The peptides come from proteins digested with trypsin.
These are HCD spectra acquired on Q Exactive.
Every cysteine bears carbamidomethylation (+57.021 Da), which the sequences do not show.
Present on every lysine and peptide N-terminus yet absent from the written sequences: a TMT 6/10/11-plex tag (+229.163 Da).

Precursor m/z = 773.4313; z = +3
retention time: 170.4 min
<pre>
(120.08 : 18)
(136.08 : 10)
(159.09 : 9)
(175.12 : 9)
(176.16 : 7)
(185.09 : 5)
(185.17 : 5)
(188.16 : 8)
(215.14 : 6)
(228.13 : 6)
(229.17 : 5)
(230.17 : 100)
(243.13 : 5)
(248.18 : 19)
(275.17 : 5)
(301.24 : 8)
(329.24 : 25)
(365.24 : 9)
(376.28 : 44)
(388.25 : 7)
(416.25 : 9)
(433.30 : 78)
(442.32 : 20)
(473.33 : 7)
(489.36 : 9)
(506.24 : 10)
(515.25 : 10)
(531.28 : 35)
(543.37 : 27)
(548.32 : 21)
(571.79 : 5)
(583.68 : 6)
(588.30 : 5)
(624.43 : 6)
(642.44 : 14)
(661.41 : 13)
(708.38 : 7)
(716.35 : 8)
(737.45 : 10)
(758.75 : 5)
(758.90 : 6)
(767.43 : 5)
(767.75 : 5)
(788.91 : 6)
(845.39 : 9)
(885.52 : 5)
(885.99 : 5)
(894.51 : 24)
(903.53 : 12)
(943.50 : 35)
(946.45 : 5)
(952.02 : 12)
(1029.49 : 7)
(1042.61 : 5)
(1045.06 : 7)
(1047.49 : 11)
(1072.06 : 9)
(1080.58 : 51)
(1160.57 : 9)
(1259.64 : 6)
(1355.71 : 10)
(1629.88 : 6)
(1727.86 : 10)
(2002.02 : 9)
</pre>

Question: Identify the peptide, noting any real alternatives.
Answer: WDGQETTLVRELIDGK
Confidence: confident

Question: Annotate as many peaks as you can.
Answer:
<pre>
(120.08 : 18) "?"
(136.08 : 10) "?"
(159.09 : 9) "imm(W)"
(175.12 : 9) "?"
(176.16 : 7) "?"
(185.09 : 5) "?"
(185.17 : 5) "?"
(188.16 : 8) "?"
(215.14 : 6) "internal TL"
(228.13 : 6) "?"
(229.17 : 5) "?"
(230.17 : 100) "intact tag"
(243.13 : 5) "internal EL"
(248.18 : 19) "?"
(275.17 : 5) "?"
(301.24 : 8) "?"
(329.24 : 25) "?"
(365.24 : 9) "?"
(376.28 : 44) "y1"
(388.25 : 7) "a1"
(416.25 : 9) "b1"
(433.30 : 78) "y2"
(442.32 : 20) "?"
(473.33 : 7) "?"
(489.36 : 9) "?"
(506.24 : 10) "?"
(515.25 : 10) "?"
(531.28 : 35) "b2"
(543.37 : 27) "?"
(548.32 : 21) "y3"
(571.79 : 5) "?"
(583.68 : 6) "?"
(588.30 : 5) "b3"
(624.43 : 6) "?"
(642.44 : 14) "?"
(661.41 : 13) "y4"
(708.38 : 7) "b10++"
(716.35 : 8) "b4"
(737.45 : 10) "y11++"
(758.75 : 5) "?"
(758.90 : 6) "?"
(767.43 : 5) "precursor-H2O+++"
(767.75 : 5) "precursor-NH3+++"
(788.91 : 6) "?"
(845.39 : 9) "b5"
(885.52 : 5) "y6-H2O"
(885.99 : 5) "b13++"
(894.51 : 24) "y14++"
(903.53 : 12) "y6"
(943.50 : 35) "b14++"
(946.45 : 5) "b6"
(952.02 : 12) "y15++"
(1029.49 : 7) "b7-H2O"
(1042.61 : 5) "y7-NH3"
(1045.06 : 7) "?"
(1047.49 : 11) "b7"
(1072.06 : 9) "?"
(1080.58 : 51) "?"
(1160.57 : 9) "b8"
(1259.64 : 6) "b9"
(1355.71 : 10) "?"
(1629.88 : 6) "?"
(1727.86 : 10) "?"
(2002.02 : 9) "?"
</pre>

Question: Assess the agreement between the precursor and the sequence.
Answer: theoretical_mz=773.4301; error=+1.6 ppm.

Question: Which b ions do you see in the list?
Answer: b1, b2, b3, b4, b5, b6, b7, b8, b9, b10, b13 and b14.

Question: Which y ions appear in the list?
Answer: y1, y2, y3, y4, y6, y11, y14 and y15.